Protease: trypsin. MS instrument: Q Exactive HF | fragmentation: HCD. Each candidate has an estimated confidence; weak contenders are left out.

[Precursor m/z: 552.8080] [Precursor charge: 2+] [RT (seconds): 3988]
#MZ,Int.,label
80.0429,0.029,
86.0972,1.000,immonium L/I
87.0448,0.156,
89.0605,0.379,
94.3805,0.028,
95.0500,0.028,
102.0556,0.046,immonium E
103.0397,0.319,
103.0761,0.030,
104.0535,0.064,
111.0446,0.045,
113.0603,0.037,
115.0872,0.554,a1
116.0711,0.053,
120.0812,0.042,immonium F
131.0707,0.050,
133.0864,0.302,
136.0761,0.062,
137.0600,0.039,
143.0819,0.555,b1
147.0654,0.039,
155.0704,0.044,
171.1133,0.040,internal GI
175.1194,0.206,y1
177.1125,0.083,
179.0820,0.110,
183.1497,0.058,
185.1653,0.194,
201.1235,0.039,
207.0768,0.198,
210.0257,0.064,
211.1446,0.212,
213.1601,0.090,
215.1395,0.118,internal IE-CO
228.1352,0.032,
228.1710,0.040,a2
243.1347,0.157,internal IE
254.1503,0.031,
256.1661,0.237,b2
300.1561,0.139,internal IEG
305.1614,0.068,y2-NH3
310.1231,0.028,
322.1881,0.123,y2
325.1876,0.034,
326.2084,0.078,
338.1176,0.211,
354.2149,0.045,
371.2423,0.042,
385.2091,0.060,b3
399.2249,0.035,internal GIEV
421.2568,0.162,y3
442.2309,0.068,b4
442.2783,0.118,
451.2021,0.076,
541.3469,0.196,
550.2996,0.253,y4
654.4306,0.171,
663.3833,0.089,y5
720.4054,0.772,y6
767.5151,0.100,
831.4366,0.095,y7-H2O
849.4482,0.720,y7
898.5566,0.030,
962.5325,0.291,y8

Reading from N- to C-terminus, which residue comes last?
Arginine (R)

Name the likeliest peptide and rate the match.
(carb)-VIEGIEVFR
Confidence: fairly confident, 90%

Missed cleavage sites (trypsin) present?
Zero.